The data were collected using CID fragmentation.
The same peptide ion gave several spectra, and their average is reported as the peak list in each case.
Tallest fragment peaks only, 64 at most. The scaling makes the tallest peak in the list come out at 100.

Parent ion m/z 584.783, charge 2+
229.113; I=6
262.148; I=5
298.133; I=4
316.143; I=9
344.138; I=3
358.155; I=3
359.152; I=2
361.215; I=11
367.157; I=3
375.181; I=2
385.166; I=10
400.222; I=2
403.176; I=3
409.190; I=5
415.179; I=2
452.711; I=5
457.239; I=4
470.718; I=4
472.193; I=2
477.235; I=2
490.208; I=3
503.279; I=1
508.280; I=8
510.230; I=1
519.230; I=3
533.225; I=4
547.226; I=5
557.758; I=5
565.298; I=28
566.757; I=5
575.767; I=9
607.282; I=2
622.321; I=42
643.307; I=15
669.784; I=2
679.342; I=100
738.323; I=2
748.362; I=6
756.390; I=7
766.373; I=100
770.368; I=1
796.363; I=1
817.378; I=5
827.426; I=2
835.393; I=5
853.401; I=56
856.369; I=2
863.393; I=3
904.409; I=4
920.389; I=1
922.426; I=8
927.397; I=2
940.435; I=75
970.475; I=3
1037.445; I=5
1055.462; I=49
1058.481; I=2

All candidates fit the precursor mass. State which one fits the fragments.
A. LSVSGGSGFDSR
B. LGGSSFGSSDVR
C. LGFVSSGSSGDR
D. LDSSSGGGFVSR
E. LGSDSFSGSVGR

Which one? D, LDSSSGGGFVSR. Per candidate, the matched b and y ions number 2 for A, 1 for B, 1 for C, 16 for D and 3 for E.

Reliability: firm, 99%
Ions assigned: 766.373 y8; 679.342 y7; 940.435 y10; 853.401 y9; 1055.462 y11; 622.321 y6; 565.298 y5; 361.215 y3; 385.166 b4-H2O; 316.143 b3; 575.767 parent-H2O 2+; 922.426 y10-H2O; 508.280 y4; 229.113 b2; 748.362 y8-H2O; 262.148 y2; 1037.445 y11-H2O; 835.393 y9-H2O; 547.226 b6; 470.718 y10 2+; 298.133 b3-H2O; 519.230 y11-H2O 2+; 490.208 b5; 403.176 b4; 472.193 b5-H2O; 375.181 y8-NH3 2+